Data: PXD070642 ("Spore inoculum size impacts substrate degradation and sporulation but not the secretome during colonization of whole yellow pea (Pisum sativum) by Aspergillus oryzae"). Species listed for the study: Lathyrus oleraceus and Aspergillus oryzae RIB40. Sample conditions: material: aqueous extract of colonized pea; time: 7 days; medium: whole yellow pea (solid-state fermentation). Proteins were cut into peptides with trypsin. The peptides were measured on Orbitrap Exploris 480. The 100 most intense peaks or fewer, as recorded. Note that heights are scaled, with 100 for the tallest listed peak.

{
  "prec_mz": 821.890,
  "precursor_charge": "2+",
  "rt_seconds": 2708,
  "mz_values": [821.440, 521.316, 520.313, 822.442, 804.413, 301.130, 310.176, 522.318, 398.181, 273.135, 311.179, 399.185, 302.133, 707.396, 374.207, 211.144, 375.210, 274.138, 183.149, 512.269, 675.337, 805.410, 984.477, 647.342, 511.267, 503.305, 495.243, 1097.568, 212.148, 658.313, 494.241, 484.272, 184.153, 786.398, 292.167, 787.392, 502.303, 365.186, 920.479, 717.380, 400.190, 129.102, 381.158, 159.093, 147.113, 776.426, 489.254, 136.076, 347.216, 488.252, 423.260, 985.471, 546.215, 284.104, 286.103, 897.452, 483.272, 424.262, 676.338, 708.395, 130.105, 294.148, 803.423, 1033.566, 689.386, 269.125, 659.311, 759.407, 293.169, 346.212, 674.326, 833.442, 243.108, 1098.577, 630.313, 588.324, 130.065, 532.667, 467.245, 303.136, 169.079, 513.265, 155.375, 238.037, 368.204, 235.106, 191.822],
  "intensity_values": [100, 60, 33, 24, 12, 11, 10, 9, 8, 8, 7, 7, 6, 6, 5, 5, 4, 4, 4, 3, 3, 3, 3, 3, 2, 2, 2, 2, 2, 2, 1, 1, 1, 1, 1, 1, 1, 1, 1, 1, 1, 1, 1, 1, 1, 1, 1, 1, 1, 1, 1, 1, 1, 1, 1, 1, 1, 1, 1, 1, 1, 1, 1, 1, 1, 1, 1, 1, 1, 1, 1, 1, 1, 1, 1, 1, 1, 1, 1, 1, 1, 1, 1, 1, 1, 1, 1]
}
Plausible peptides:
  DSTNQLSGYQALAM[+15.9949]K (90%)
Modifications: oxidation on M14; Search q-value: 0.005; Protein match: DNA, SC102 (AO090102000152, Q2UB14); Position in protein: 146-160; Organism: Aspergillus oryzae; Precursor neutral mass: 1641.765 Da; Order not shown by the fragments: D1-Q5, G8-L12
Peak identities: 984.477: y9, 1097.568: y10, 365.186: y3, 920.479: y9-64, 129.102: y1-18, 147.113: y1, 136.076: imm. Y, 546.215: b5, 286.103: b3-18, 897.452: y8, 294.148: y2, 1033.566: y10-64, 1098.577: y10+i